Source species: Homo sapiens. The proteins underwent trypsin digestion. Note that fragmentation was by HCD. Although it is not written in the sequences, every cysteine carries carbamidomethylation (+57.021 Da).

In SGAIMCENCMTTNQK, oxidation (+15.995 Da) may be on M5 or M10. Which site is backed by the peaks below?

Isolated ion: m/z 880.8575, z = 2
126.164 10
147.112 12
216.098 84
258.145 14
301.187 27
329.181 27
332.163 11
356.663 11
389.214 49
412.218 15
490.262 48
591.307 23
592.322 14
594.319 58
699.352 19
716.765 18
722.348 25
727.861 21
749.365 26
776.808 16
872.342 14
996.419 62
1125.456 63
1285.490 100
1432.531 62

The modified residue is M5: SGAIM[Oxidation]CENCMTTNQK. What is seen for y8 at 996.419, y9 at 1125.456 and y10 at 1285.490 fits M5 and does not fit M10.

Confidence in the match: 0.99
Fragment assignments: 147.11: y1; 216.10: b3; 258.15: y2-NH3; 301.19: a4; 329.18: b4; 332.16: int(AIM[Oxidation]); 389.21: y3; 412.22: b5-CH4SO; 490.26: y4; 591.31: y5; 716.77: y11++; 722.35: y6; 872.34: p-NH3++; 996.42: y8; 1125.46: y9; 1285.49: y10; 1432.53: y11